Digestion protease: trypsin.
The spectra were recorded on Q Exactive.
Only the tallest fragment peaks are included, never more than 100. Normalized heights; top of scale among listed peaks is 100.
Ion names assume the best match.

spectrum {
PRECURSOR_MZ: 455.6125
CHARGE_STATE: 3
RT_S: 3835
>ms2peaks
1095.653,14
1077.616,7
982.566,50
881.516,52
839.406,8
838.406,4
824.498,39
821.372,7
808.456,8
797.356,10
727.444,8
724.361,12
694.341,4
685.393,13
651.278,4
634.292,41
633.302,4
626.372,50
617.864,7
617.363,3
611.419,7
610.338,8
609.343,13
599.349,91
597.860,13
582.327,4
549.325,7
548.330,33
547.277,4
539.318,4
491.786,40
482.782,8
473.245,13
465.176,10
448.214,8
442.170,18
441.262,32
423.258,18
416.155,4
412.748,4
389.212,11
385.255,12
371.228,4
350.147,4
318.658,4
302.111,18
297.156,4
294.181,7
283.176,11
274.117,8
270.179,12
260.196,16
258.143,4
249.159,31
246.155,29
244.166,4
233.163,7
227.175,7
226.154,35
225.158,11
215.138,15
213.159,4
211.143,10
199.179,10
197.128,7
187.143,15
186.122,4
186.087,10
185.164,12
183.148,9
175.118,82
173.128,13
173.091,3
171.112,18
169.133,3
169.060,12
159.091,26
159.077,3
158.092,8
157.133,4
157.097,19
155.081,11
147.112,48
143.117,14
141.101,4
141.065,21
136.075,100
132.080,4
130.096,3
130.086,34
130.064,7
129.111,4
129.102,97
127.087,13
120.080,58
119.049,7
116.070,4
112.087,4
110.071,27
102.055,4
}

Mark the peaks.
m/z 175.118: y1
m/z 389.212: y3
m/z 599.349: y5
m/z 727.444: y6
m/z 824.498: y7
m/z 412.748: y7^2
m/z 881.516: y8
m/z 441.262: y8^2
m/z 982.566: y9
m/z 491.786: y9^2
m/z 1095.653: y10
m/z 548.330: y10^2
m/z 597.860: y11^2
m/z 626.372: y12^2
m/z 171.112: b2
m/z 270.179: b3
m/z 158.092: y1-NH3
m/z 582.327: y5-NH3
m/z 482.782: y9-H2O^2
m/z 539.318: y10-H2O^2
m/z 617.363: y12-H2O^2
m/z 617.864: y12-NH3^2
m/z 143.117: a2
m/z 283.176: GPK internal
m/z 371.228: GVLT internal
m/z 112.087: R-NH3 immonium
m/z 129.111: R immonium

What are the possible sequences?
1) IGVLTGPKPIVDR (99%)

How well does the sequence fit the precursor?
Using the theoretical m/z of 455.6135, one obtains an error of -2.2 ppm.

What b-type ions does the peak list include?
b2 and b3.

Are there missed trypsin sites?
None.